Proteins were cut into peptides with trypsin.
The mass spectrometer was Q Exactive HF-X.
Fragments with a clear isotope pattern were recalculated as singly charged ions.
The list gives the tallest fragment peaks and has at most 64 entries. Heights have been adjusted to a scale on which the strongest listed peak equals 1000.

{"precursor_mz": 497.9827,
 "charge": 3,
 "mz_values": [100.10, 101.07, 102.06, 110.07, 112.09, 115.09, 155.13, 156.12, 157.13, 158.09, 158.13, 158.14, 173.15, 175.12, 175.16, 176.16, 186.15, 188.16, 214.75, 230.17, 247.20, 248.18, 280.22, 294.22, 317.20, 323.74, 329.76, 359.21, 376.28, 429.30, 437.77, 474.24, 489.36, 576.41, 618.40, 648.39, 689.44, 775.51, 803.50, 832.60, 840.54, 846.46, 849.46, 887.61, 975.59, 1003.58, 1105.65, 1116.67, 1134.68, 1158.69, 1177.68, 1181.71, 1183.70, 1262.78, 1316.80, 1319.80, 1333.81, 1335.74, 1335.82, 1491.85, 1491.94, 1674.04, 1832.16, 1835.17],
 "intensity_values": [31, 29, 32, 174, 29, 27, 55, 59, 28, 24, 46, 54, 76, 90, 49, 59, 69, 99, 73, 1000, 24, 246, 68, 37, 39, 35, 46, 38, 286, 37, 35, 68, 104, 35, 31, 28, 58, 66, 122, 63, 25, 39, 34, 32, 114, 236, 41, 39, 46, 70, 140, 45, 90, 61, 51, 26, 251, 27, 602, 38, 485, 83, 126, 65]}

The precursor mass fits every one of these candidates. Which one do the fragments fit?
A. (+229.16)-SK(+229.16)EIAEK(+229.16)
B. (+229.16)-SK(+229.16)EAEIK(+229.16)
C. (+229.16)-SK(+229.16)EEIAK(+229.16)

Option B. In terms of matched b and y ions, the counts are 5 for A, 9 for B and 5 for C.

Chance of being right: 90%
Could also be: (+229.16)-SEK(+229.16)AEIK(+229.16), 5%
Labelled peaks (best match):
102.06 immonium E
230.17 tag ion
317.20 b1
376.28 y1
437.77 b4^2
489.36 y2
618.40 y3
689.44 y4
775.51 a3
803.50 b3
975.59 a5
1003.58 b5
1116.67 b6
1491.94 prec